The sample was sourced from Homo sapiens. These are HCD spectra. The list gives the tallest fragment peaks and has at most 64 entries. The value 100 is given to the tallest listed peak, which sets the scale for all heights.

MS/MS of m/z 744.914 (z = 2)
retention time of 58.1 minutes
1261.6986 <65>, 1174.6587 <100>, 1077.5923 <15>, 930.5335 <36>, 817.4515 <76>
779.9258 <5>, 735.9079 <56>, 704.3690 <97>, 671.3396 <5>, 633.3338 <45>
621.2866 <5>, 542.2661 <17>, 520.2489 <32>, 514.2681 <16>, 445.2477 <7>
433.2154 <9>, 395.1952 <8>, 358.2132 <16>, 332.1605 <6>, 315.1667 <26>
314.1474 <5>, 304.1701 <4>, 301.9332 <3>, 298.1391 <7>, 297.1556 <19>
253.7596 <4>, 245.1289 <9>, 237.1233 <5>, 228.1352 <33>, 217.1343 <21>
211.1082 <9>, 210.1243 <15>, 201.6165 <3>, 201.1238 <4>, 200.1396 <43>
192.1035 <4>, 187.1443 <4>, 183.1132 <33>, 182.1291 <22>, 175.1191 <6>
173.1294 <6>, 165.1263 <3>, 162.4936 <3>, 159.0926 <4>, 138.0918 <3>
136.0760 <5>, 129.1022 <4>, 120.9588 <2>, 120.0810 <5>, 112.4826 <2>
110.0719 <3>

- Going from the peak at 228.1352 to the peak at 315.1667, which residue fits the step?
  A gap of 87.0315 fits serine (S), residue mass 87.0320.

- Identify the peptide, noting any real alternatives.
  #1 QVSPFLLALSGNSR (99%)

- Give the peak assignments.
  175.1191 is y1, 433.2154 is y4, 520.2489 is y5, 633.3338 is y6, 704.3690 is y7, 817.4515 is y8, 930.5335 is y9, 1077.5923 is y10, 1174.6587 is y11, 1261.6986 is y12, 228.1352 is b2, 315.1667 is b3, 245.1289 is y2-17, 210.1243 is b2-18, 211.1082 is b2-17, 297.1556 is b3-18, 298.1391 is b3-17, 395.1952 is b4-17, 542.2661 is b5-17, 200.1396 is a2, 735.9079 is p-18^2+, 173.1294 is int LS-28, 183.1132 is int LS-18, 201.1238 is int LS, 314.1474 is int SPF-18, 332.1605 is int SPF, 358.2132 is int PFL, 445.2477 is int SPFL, 120.0810 is Imm-F

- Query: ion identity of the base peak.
  The ion y11 gives the peak at m/z 1174.6587; it corresponds to the last 11 residues (PFLLALSGNSR), charge 1+.

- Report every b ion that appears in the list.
  b2 and b3.

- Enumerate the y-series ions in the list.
  y1, y4, y5, y6, y7, y8, y9, y10, y11 and y12.

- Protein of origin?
  Ribonuclease P protein subunit p14 (RPP14, O95059), residues 106 to 119.